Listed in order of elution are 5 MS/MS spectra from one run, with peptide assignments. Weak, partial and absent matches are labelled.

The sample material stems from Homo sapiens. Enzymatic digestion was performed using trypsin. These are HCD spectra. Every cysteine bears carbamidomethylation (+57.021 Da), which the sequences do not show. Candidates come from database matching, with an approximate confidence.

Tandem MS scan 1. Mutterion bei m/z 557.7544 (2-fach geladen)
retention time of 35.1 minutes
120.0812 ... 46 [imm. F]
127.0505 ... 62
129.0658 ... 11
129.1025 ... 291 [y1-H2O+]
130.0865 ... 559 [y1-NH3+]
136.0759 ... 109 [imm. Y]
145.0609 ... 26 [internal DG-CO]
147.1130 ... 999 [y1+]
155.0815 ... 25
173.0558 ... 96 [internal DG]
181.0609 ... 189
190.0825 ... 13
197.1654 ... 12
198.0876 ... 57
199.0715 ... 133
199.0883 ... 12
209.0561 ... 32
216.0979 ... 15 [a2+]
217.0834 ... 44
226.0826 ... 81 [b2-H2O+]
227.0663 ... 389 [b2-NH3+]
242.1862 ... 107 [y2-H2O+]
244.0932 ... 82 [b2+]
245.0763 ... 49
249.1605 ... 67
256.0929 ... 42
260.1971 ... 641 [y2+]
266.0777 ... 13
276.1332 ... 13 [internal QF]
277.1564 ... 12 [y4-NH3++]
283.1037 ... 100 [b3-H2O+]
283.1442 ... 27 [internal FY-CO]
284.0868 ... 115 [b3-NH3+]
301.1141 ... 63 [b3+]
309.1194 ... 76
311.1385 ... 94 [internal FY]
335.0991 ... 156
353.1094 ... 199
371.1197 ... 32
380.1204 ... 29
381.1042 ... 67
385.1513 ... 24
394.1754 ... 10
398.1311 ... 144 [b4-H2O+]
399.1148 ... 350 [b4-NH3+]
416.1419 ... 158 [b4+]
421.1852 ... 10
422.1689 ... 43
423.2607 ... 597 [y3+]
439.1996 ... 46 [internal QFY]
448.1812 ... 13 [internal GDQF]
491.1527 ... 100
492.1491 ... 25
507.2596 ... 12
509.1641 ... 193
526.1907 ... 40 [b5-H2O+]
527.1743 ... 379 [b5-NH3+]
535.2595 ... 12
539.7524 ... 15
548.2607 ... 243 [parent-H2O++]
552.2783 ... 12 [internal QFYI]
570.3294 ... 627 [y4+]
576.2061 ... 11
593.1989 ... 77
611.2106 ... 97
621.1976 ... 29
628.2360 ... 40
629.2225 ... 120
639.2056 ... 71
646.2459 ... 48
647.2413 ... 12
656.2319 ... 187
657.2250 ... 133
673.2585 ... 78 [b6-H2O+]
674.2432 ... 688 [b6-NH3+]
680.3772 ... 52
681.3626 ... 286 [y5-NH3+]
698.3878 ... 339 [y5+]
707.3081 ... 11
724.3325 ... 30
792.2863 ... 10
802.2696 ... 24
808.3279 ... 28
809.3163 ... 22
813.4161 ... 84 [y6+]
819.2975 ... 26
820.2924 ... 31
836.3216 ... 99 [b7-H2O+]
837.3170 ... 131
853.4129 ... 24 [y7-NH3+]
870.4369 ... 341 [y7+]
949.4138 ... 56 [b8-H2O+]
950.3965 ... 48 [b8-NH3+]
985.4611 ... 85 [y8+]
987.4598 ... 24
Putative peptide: QDGDQFYIK via the M+1 peak, probability 90%
Monoisotopic mass: 1112.5138 Da

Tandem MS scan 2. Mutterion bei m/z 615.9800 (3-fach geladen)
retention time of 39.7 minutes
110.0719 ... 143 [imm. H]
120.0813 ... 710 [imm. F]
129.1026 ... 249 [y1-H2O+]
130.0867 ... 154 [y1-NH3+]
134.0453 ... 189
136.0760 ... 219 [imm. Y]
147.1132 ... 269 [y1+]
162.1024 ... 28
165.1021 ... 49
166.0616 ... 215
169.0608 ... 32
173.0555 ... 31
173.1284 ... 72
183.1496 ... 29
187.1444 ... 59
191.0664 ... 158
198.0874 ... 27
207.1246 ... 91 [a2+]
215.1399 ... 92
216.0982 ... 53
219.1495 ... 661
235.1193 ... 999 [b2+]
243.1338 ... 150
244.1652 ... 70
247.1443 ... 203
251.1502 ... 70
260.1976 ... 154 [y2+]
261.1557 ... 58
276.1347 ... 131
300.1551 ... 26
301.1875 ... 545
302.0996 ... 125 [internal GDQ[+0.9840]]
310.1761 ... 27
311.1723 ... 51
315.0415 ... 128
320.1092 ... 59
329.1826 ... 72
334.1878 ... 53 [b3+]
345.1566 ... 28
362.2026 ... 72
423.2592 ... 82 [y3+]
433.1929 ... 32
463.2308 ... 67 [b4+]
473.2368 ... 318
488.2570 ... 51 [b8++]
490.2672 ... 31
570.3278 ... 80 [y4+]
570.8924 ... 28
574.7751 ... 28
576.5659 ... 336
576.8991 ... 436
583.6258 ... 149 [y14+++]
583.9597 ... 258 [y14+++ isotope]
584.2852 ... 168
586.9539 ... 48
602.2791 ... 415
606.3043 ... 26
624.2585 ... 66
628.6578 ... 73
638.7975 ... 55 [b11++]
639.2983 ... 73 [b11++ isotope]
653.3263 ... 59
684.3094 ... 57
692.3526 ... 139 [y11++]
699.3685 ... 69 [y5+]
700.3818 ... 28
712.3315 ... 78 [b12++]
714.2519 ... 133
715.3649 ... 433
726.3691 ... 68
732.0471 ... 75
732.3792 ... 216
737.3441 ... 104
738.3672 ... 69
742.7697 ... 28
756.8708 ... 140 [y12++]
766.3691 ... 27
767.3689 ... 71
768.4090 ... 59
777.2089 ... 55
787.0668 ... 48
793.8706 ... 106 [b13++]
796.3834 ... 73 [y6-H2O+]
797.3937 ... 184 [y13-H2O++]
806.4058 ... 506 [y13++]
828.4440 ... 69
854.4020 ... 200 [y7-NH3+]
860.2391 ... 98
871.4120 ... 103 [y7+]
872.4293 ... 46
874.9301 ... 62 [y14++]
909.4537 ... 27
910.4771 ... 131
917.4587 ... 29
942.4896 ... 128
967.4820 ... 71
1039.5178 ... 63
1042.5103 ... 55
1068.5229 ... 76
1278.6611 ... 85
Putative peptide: PHVEIRQDGDQ[+0.9840]FYIK, probability 90%
Monoisotopic mass: 1844.9057 Da
Error: +6.7 ppm

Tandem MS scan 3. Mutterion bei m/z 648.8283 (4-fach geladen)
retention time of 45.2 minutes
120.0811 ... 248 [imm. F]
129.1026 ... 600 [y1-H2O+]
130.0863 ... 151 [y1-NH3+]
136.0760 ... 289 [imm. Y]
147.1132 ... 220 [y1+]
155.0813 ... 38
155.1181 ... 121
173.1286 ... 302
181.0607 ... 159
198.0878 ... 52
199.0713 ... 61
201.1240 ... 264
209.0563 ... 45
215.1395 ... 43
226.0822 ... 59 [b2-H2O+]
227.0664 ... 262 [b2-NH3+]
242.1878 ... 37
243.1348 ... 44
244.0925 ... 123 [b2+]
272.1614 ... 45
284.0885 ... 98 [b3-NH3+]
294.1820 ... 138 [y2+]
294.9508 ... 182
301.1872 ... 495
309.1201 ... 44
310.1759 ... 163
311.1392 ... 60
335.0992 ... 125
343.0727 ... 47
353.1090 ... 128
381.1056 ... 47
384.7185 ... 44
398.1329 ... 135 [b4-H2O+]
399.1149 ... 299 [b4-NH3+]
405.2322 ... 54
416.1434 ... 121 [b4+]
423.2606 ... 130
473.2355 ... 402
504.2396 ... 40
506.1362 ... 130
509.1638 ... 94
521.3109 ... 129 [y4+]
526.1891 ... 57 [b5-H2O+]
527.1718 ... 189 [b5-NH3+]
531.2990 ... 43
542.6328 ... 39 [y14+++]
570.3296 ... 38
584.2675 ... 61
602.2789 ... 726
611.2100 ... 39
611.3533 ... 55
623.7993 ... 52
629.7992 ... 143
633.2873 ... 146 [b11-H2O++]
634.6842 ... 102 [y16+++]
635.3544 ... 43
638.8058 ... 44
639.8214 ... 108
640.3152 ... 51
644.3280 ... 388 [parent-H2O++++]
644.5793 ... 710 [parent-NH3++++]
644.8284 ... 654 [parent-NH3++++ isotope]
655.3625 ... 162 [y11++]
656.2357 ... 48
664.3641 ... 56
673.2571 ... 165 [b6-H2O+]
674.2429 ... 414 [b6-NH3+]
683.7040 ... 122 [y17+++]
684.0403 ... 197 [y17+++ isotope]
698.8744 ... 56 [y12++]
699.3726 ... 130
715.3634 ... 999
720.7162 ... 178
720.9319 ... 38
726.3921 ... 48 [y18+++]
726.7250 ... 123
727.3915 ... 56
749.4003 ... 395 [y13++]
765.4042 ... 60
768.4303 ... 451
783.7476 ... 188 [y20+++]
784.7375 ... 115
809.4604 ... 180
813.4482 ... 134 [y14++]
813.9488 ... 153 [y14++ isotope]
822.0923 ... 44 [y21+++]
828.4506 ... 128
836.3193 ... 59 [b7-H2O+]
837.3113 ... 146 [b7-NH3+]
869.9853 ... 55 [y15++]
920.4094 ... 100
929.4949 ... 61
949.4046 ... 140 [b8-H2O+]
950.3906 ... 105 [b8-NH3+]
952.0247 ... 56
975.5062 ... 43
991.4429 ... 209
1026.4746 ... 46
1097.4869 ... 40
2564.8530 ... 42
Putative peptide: QDGDQFYIKTSTTVRTTEINFK, probability 99%
Monoisotopic mass: 2591.2867 Da
Error: -1.0 ppm

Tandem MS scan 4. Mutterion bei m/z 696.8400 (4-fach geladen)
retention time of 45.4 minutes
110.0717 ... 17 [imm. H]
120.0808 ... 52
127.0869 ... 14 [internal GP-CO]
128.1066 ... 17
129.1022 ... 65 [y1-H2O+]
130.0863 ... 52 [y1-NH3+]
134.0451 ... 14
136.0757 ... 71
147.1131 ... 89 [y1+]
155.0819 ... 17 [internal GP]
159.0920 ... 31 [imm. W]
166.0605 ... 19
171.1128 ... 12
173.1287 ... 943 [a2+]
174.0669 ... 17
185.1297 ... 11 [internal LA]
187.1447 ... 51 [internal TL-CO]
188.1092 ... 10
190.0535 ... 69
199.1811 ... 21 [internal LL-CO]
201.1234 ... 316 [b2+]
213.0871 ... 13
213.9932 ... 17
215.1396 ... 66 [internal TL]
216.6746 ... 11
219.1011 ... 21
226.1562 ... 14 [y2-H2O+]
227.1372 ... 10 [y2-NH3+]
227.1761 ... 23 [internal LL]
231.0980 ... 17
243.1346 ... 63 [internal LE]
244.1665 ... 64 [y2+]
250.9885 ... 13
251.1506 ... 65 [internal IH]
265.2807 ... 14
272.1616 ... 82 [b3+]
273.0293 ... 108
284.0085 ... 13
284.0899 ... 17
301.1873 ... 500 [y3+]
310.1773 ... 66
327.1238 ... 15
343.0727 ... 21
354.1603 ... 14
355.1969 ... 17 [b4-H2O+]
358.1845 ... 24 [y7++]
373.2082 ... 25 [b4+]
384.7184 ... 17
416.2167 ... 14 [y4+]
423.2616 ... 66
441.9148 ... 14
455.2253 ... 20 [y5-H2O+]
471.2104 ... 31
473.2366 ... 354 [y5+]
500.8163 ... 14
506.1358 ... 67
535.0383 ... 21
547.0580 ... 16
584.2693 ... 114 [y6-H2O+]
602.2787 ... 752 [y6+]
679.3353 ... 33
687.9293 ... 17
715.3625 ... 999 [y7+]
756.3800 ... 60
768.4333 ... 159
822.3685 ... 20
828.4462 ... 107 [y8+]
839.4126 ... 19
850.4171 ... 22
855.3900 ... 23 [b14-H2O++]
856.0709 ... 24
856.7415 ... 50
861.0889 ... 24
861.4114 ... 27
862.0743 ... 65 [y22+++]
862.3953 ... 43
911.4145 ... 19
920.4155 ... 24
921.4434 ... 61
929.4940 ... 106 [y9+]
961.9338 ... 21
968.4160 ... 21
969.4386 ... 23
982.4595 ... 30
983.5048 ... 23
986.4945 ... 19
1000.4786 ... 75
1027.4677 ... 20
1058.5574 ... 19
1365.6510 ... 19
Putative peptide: SLATWENENK[+43.0058]IHCTQTLLEGDGPK, probability 99%
Monoisotopic mass: 2783.3185 Da
Error: +4.5 ppm

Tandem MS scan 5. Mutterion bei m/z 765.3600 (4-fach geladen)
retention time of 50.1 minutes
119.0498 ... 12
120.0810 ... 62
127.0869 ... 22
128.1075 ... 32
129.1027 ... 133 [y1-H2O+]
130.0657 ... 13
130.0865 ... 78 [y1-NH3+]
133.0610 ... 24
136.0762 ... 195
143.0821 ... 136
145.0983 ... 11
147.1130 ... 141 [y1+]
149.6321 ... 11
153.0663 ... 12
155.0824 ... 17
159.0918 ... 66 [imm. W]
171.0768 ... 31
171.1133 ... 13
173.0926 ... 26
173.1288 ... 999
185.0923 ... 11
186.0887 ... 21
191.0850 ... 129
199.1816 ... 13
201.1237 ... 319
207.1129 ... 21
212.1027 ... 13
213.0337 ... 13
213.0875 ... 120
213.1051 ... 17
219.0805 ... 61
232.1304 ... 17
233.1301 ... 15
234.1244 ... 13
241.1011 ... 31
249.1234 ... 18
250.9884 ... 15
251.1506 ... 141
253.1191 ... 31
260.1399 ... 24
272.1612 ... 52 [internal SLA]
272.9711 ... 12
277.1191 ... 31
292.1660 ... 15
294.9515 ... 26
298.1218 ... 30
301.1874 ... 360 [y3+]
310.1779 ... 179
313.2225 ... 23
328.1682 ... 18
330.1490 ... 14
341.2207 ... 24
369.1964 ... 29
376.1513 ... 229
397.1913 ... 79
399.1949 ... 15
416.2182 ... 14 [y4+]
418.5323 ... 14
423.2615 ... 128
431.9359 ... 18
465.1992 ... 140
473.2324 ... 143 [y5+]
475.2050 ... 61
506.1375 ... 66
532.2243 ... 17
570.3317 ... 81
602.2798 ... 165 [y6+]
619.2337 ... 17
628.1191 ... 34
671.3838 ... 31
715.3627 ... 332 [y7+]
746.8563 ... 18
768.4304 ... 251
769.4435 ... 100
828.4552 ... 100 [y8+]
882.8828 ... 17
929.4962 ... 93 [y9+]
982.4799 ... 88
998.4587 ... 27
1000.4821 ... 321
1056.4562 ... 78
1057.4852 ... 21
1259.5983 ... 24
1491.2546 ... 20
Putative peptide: CRSLATWEN[+0.9840]ENKIHCTQTLLEGDGPK, probability 35% or CRSLATWENEN[+0.9840]KIHCTQTLLEGDGPK, probability 30% or CRSLATWENENKIHCTQ[+0.9840]TLLEGDGPK, probability 15% or CRSLATWENENKIHCTQTLLEGDGPK via the M+1 peak, probability 5%